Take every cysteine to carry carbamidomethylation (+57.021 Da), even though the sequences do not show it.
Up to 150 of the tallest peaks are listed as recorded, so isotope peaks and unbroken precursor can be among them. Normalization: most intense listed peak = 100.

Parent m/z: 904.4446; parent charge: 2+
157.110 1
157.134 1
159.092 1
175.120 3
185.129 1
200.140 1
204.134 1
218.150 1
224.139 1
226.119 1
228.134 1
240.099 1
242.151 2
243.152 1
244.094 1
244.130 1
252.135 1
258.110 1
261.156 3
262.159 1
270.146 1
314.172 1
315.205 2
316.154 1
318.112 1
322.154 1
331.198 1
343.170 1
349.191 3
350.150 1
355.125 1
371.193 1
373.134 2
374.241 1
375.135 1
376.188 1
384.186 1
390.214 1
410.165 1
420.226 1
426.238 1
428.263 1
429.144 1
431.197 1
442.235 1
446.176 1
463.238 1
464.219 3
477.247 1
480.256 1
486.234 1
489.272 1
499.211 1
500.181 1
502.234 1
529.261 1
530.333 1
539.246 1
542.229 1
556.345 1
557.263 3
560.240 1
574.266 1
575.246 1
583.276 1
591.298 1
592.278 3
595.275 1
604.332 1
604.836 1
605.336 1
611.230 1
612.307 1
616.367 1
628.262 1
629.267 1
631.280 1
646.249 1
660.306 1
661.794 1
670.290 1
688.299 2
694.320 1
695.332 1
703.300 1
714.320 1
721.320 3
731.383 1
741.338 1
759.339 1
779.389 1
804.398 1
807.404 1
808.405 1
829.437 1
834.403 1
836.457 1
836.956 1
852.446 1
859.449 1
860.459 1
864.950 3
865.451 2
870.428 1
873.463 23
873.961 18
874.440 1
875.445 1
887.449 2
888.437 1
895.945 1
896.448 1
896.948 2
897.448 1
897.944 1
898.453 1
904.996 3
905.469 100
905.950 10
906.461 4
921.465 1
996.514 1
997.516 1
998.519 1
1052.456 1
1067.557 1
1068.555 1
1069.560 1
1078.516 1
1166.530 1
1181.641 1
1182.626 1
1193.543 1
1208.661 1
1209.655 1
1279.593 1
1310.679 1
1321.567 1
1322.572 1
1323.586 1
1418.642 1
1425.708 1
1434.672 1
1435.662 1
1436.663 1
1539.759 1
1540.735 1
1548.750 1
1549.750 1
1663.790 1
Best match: (ac)-NLNDEIAHQDELINK
Assignment confidence: 0.40
Could also be: none
Explained peaks:
- 261.156: y_2
- 374.241: y_3
- 616.367: y_5
- 731.383: y_6
- 859.449: y_7
- 996.514: y_8
- 1067.557: y_9
- 270.146: b_2
- 384.186: b_3
- 499.211: b_4
- 628.262: b_5
- 741.338: b_6
- 539.246: b_9^2+
- 1321.567: b_11
- 1434.672: b_12
- 244.130: y_2-NH3
- 252.135: b_2-H2O
- 611.230: b_5-NH3
- 242.151: a_2
- 895.945: parent-NH3^2+
- 243.152: a_2 13C
- 262.159: y_2 13C
- 629.267: b_5 13C
- 896.448: parent-NH3^2+ 13C
- 896.948: parent-NH3^2+ 13C2
- 897.448: parent-NH3^2+ 13C3

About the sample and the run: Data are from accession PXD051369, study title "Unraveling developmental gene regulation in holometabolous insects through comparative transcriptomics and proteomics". Sample from Bombyx mori. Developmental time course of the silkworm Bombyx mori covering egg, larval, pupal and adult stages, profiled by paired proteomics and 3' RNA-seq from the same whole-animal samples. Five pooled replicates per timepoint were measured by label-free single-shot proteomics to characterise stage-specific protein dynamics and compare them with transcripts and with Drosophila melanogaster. Cryo-milled whole animals lysed in LDS/DTT, short NuPAGE gel run, in-gel trypsin digestion, C18 StageTips; 50 cm C18 nanoLC, Orbitrap Exploris 480, positive mode, top-20 DDA; MaxQuant LFQ. Recorded for this sample: material: whole animal; time: pupa, day 3 post-pupation; stage: pupa. Enzymatic digestion was performed using trypsin. Instrument: Orbitrap Exploris 480, HCD.